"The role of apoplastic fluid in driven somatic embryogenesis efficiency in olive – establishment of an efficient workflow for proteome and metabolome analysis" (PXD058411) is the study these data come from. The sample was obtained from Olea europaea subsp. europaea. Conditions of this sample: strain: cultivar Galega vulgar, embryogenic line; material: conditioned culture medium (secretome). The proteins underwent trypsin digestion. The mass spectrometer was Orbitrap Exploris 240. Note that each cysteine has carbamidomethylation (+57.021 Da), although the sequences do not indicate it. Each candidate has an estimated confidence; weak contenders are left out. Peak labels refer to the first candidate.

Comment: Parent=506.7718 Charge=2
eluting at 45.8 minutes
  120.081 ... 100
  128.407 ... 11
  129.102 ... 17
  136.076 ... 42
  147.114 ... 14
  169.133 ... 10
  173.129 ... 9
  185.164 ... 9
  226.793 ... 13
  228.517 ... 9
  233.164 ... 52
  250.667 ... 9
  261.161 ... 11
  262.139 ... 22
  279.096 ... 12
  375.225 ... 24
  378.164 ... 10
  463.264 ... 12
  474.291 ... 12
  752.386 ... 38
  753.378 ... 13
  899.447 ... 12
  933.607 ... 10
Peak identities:
  147.114 y_1 +K
  262.139 y_2 +D
  375.225 y_3 +L
  474.291 y_4 +V
  752.386 y_6 +YD
  899.447 y_7 +F
  261.161 b_2 +LF
  129.102 y_1-H2O
  233.164 a_2
  279.096 internal YD
  120.081 immonium F
  136.076 immonium Y
Peptide: LFYDVLDK
Probability correct: 0.99
Other possibilities: n/a
Modified residues: none
Formula: C49H73N9O14
Monoisotopic mass: 1011.5277 Da
Error: +1.3 ppm
Explained intensity: 75%
Stretches of unproven order: Y3-D4